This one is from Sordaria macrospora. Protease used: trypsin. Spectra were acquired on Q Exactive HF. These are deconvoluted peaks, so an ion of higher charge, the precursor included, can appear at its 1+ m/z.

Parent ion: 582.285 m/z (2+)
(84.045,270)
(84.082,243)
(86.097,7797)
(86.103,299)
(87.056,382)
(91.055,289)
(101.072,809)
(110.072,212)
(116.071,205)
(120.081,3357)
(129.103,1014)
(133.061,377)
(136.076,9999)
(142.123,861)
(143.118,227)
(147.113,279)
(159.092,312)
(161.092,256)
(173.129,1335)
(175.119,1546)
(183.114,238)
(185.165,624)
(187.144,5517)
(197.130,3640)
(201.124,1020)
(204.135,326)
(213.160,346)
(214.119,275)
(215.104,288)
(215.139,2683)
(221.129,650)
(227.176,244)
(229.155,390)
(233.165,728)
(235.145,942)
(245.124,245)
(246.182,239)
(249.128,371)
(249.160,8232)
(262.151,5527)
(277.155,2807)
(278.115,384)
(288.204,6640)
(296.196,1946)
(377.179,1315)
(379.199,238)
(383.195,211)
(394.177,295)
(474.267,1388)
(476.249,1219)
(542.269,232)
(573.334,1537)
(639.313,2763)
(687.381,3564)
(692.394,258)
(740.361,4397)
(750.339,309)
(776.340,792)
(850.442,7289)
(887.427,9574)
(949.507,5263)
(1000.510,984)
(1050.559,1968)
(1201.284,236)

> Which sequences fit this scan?
YLFTYVDSR
Reliability: strong, 90%
Other possibilities: none found

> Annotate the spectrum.
imm L/I 86.097, imm F 120.081, imm Y 136.076, y1 175.119, internal VD 215.104, y2-NH3 245.124, a2 249.160, y2 262.151, b2 277.155, y3 377.179, y4 476.249, y5 639.313, y6 740.361, y7 887.427, y8 1000.510

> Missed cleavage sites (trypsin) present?
Missed sites: 0.

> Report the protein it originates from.
GH16 domain-containing protein (SMACR_09536, A0A8S8ZFP8), residues 346 to 354.

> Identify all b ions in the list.
b2.